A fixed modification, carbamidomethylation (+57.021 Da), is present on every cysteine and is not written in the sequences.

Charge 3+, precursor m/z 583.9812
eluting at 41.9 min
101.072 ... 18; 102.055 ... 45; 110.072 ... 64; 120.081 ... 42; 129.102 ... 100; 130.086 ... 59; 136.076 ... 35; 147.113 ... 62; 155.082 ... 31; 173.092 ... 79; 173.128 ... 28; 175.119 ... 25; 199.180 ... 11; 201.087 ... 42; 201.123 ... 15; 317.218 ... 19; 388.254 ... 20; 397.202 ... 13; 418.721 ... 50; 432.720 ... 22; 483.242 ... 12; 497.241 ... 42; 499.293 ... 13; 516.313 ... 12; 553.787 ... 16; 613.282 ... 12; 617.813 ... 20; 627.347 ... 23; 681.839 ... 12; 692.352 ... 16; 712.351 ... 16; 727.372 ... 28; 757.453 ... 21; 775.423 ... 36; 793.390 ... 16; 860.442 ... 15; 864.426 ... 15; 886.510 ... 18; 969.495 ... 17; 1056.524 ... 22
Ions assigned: {"147.11": "y1", "317.22": "y3", "388.25": "y4", "516.31": "y5", "757.45": "y7", "775.42": "y14^2+", "201.09": "b2", "727.37": "b7", "864.43": "b8", "432.72": "b8^2+", "497.24": "b9^2+", "553.79": "b10^2+", "617.81": "b11^2+", "681.84": "b12^2+", "129.10": "y1-H2O", "130.09": "y1-NH3", "499.29": "y5-NH3", "627.35": "y6-NH3", "173.09": "a2", "101.07": "Q immonium", "102.06": "E immonium", "110.07": "H immonium"}
Peptide: AEAERLGHELQQAGLK
ID confidence: near certain
Modifications: none | Elemental formula: C74H124N24O25 | Monoisotopic mass: 1748.9169 Da | Precursor mass error: +2.8 ppm | Bond coverage: 9 of 15 | From protein: Nuclear mitotic apparatus protein 1 (NUMA1, Q14980) | Measured neutral mass: 1748.922 Da | Order taken from the database: A1-E2, A3-G7, G14-L15

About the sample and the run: The biological material was derived from Homo sapiens. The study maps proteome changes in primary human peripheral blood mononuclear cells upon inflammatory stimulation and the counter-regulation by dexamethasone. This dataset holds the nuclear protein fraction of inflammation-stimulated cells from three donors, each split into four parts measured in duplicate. Recorded for this sample: material: peripheral blood mononuclear cells; treatment: inflammatory stimulation; extract: nuclear proteins; method: Q Exactive LC-MS/MS. Digest: trypsin. Ions fragmented via HCD.